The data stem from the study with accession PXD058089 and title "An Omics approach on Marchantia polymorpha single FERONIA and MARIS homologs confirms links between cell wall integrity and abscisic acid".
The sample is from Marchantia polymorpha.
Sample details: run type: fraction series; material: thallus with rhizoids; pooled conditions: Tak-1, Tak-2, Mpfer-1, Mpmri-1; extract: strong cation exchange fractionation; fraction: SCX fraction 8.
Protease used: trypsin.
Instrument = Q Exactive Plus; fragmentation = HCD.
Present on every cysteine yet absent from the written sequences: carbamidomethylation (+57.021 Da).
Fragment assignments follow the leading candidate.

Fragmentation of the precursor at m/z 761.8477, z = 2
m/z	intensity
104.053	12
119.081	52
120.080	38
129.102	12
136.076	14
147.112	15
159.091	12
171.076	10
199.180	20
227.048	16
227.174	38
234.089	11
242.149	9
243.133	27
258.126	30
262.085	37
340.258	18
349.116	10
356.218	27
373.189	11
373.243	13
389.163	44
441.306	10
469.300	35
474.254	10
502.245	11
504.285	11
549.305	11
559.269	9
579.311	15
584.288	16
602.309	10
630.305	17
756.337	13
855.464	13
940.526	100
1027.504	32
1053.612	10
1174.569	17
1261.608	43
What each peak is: 147.112 is y1 | 579.311 is y5 | 855.464 is y7 | 1027.504 is y9 | 1174.569 is y10 | 1261.608 is y11 | 262.085 is b2 | 349.116 is b3 | 129.102 is y1-H2O | 234.089 is a2 | 120.080 is imm. F | 136.076 is imm. Y
Best match: TCSFGDYIADFVK
Certainty: almost certain, 99%
Chemical formula: C69H99N15O22S
Theoretical neutral mass: 1521.6810 Da
Error: -0.1 ppm
Bond coverage: 6 of 12
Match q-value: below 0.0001
Precursor neutral mass: 1521.681 Da
Order not fixed by the main ion series: T1-C2, G5-D6, Y7-I8, A9-V12